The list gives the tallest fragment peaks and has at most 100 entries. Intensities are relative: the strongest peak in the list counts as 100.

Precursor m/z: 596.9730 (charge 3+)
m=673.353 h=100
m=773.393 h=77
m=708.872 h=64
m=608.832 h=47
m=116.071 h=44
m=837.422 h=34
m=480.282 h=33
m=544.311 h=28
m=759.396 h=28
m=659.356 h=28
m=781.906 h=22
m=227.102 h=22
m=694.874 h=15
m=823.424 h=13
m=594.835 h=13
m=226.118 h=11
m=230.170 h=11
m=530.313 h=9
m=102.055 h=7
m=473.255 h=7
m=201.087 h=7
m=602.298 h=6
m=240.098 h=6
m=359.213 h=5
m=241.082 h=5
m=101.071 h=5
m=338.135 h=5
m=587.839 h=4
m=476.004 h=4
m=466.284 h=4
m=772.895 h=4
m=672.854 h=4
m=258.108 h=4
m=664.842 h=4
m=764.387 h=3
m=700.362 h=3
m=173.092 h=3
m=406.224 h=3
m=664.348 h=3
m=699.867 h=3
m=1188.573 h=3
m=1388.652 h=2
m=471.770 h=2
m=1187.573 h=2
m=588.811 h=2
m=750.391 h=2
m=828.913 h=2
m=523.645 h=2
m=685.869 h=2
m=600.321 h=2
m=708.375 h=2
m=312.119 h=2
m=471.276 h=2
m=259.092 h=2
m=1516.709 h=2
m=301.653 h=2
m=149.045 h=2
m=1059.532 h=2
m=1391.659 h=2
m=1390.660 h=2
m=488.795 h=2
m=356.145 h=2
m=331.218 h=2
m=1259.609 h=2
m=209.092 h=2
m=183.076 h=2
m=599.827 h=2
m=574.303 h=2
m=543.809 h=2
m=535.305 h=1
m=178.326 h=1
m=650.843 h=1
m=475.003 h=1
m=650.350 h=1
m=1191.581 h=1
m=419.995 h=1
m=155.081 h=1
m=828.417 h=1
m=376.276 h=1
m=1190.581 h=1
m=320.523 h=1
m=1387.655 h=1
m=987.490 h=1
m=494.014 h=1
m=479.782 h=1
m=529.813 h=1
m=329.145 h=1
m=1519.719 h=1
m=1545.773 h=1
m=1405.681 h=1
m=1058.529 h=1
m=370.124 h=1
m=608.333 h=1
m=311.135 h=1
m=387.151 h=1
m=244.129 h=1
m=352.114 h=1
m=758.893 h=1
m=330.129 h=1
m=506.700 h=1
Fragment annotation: y1 +P = 116.07, y2 +Q = 244.13, b1 +[TMT6plex]-Q[Deamidated] = 359.21, b2 +N = 473.26, b3 +E = 602.30, b4 2+ +K[TMT6plex] = 480.28, b5 2+ +Q = 544.31, b6 2+ +E = 608.83, b7 2+ +E = 673.35, b8 2+ +A = 708.87, b9 +E = 1545.77, b9 2+ = 773.39, b10 2+ +Q = 837.42, y2-H2O = 226.12, y2-NH3 = 227.10, y3-NH3 = 356.15, b4-H2O 2+ = 471.28, b4-NH3 2+ = 471.77, b5-H2O 2+ = 535.31, b6-H2O 2+ = 599.83, b6-NH3 2+ = 600.32, b7-H2O 2+ = 664.35, b7-NH3 2+ = 664.84, b8-H2O 2+ = 699.87, b8-NH3 2+ = 700.36, b9-H2O 2+ = 764.39, b10-H2O 2+ = 828.42, b10-NH3 2+ = 828.91, a1 = 331.22, a3 = 574.30, int(EA-CO) = 173.09, int(EA-H2O) = 183.08, int(EA) = 201.09, int(QE-H2O) = 240.10, int(EE-H2O) = 241.08, int(QE) = 258.11, int(EE) = 259.09, int(AEQ-H2O) = 311.14, int(EEA-H2O) = 312.12, int(AEQ) = 329.15, int(EEA) = 330.13, int(QEE) = 387.15, imm. Q = 101.07, imm. E = 102.06, intact tag = 230.17
First choice: [TMT6plex]-Q[Deamidated]NEK[TMT6plex]QEEAEQP (0.98)
Modifications: a TMT 6/10/11-plex tag on the N-terminus, deamidation on Q1 and a TMT 6/10/11-plex tag on K4
Precursor error: +1.6 ppm
Explained intensity: 72%
Bonds covered: 10 of 10
Protein's organism: Mus musculus
Observed mass: 1787.897 Da
Residues the ladder does not order: none

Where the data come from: The specimen is from Mus musculus. Recorded for this sample: strain: C57BL/6J; material: quadriceps muscle; extract: TiO2 phosphopeptide enrichment (acetyl-lysine flow-through); sex: male; mixed groups: young, aged, aged + Corylin, pooled reference. Cleavage enzyme: trypsin. Instrument = Orbitrap Fusion Lumos.